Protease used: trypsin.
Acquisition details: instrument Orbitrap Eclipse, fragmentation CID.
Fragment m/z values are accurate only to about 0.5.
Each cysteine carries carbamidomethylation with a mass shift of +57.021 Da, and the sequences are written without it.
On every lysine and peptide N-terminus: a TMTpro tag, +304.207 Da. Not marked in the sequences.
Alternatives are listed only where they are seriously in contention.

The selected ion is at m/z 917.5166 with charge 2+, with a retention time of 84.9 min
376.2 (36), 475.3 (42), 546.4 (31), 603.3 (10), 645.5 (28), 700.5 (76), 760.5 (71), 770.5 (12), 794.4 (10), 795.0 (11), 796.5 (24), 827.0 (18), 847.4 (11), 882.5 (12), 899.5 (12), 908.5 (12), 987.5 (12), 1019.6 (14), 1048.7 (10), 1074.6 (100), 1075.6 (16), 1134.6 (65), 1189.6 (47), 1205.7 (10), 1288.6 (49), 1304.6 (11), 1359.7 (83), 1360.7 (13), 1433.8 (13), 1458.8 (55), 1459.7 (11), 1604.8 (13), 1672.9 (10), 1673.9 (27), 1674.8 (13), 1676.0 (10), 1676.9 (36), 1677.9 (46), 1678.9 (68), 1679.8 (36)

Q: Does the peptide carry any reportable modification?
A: No, none to report.

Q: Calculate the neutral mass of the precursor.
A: The m/z less the proton mass (1.00728), all multiplied by 2, is 1833.019 Da.

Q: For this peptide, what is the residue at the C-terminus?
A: Residue: arginine (R).

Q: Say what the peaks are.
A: 376.2 b_1, 475.3 b_2, 546.4 b_3, 645.5 b_4, 700.5 y_6, 760.5 b_5, 847.4 b_6, 899.5 y_8-NH3, 908.5 parent-H2O++, 987.5 y_9, 1019.6 b_8, 1074.6 y_10, 1075.6 y_10 iso1, 1134.6 b_9, 1189.6 y_11, 1205.7 b_10, 1288.6 y_12, 1304.6 b_11, 1359.7 y_13, 1360.7 y_13 iso1, 1433.8 b_12, 1458.8 y_14, 1459.7 y_14 iso1

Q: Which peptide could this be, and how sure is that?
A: AVAVDSATDAVELLR - 99%

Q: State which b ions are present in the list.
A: b1, b2, b3, b4, b5, b6, b8, b9, b10, b11 and b12.

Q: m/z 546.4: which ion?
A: At m/z 546.4 the ion is b_3, which denotes the first 3 residues (AVA), charge 1+.